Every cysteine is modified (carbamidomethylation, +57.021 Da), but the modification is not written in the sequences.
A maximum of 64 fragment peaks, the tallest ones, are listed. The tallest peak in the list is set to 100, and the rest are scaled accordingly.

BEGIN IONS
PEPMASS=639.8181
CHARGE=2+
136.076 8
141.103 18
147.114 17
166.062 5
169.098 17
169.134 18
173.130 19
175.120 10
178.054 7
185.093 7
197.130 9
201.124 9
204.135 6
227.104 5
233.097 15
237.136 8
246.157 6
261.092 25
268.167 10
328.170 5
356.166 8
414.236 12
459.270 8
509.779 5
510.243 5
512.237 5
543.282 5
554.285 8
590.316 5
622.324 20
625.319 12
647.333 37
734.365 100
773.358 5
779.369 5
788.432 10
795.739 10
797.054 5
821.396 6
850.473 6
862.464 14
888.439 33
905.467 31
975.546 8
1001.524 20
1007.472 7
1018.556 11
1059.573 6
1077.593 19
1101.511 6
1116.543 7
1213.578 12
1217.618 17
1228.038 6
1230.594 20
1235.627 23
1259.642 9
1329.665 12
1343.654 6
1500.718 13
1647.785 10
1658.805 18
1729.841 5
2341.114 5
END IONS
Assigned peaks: y1 +R 175.120, y2 +A 246.157, y4 +NV 459.270, y5 +M 590.316, y6 +G 647.333, y7 +S 734.365, y8 +K[+43.0058] 905.467, y9 +I 1018.556, y9^2 509.779, b2 +EM 261.092, y8-NH3 888.439, y9-NH3 1001.524, b3-H2O 356.166, a2 233.097
Best candidate: EMIK[+43.0058]SGMNVAR [90%]
Mods: carbamylation on K4; Chemical formula: C51H91N17O17S2; Calculated mass: 1277.6220 Da; Explained intensity: 38%; Bond coverage: 8 of 10; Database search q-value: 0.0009; Protein: Pyruvate kinase PKM (PKM, P14618); Protein's organism: Homo sapiens; Precursor neutral mass: 1277.622 Da; Order taken from the database: E1-M2, N8-V9

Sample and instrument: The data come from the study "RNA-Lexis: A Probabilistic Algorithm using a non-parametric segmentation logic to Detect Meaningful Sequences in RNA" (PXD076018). Taxon: Homo sapiens. Protease for the digest: trypsin. Mass spectrometer: Orbitrap Exploris 480. Note that fragments of known charge are reported as if singly charged.